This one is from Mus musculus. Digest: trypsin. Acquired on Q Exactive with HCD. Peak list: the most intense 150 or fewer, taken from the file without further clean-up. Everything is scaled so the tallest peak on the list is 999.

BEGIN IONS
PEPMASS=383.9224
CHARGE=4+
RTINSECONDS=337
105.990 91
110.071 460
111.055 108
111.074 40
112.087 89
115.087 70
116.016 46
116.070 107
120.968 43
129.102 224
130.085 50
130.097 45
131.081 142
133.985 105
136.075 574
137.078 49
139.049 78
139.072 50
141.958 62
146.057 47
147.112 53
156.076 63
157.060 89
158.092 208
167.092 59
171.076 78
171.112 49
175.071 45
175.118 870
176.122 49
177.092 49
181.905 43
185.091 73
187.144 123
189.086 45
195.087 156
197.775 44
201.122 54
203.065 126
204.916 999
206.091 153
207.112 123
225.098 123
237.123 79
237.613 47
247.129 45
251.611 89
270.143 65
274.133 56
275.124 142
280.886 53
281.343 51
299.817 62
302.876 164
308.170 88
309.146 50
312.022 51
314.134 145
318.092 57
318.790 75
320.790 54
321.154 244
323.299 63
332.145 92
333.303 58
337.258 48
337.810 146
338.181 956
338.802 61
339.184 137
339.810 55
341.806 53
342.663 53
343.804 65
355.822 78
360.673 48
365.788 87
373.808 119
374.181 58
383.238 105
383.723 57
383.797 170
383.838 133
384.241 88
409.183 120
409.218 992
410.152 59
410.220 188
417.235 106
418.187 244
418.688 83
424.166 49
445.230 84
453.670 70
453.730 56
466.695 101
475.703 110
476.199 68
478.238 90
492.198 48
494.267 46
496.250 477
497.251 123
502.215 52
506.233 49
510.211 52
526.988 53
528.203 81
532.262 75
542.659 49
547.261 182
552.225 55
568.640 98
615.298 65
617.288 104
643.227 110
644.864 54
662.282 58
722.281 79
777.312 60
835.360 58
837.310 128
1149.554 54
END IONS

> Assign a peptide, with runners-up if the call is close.
1. IGHHSTSDDSSAYR	99%

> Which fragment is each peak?
175.118 -> y1; 338.181 -> y2; 409.218 -> y3; 496.250 -> y4; 171.112 -> b2; 308.170 -> b3; 445.230 -> b4; 532.262 -> b5; 360.673 -> b7^2; 835.360 -> b8; 418.187 -> b8^2; 475.703 -> b9^2; 158.092 -> y1-NH3; 321.154 -> y2-NH3; 478.238 -> y4-H2O; 615.298 -> b6-H2O; 409.183 -> b8-H2O^2; 466.695 -> b9-H2O^2; 510.211 -> b10-H2O^2; 417.235 -> a4; 157.060 -> internal SS-H2O; 167.092 -> internal GH-CO; 171.076 -> internal ST-H2O; 175.071 -> internal SS; 189.086 -> internal ST; 195.087 -> internal GH; 203.065 -> internal SD; 225.098 -> internal HS; 247.129 -> internal HH-CO; 275.124 -> internal HH; 318.092 -> internal SDD; 332.145 -> internal GHH; 110.071 -> imm(H); 112.087 -> imm(R-NH3); 136.075 -> imm(Y); 111.074 -> imm(H) M+1; 137.078 -> imm(Y) M+1; 176.122 -> y1 M+1; 339.184 -> y2 M+1; 410.220 -> y3 M+1; 418.688 -> b8^2 M+1; 497.251 -> y4 M+1

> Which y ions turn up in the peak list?
y1, y2, y3 and y4.

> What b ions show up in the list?
b2, b3, b4, b5, b7, b8 and b9.